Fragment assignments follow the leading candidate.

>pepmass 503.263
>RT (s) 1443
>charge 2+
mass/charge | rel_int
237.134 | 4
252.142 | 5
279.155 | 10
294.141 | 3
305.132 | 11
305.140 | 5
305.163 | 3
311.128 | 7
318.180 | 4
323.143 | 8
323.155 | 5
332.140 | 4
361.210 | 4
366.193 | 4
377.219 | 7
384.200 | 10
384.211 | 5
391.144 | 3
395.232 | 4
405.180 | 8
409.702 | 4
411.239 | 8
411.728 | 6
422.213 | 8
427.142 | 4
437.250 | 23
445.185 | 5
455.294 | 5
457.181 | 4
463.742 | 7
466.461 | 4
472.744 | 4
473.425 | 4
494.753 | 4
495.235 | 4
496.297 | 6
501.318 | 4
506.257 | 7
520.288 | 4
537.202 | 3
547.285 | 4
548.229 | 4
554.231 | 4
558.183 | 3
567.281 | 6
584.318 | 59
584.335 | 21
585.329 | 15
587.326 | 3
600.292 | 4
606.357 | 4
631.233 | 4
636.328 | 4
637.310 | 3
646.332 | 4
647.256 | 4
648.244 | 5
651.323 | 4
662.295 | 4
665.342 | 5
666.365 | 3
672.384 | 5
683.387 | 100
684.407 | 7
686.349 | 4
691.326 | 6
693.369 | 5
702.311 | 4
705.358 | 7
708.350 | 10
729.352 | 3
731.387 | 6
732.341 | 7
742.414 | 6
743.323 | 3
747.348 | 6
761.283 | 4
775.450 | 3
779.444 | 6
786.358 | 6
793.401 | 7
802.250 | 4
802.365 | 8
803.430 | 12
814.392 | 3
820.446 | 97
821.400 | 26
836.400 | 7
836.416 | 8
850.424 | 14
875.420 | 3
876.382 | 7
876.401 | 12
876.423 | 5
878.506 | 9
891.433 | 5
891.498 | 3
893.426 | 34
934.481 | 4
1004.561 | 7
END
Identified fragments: 305.132 b3-H2O, 323.143 b3, 384.200 int(HVF), 422.213 b4, 437.250 y3, 494.753 precursor-NH3^2, 584.318 y4, 666.365 y5-NH3, 683.387 y5, 732.341 b6, 814.392 b7-NH3, 820.446 y6
Peptide candidates:
  GQHVFYVR 0.90
Calculated monoisotopic mass: 1004.5192 Da
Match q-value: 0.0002
Organism: Chryseobacterium nematophagum
Observed mass: 1004.511 Da

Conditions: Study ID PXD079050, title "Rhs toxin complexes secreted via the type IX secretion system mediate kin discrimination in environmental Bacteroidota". In terms of species, the sample is from Chryseobacterium nematophagum. Conditions of this sample: material: culture supernatant (secreted proteins); genotype: wild type; time: overnight culture; extract: TCA precipitation. The proteins had been digested by trypsin. The instrument used was timsTOF HT.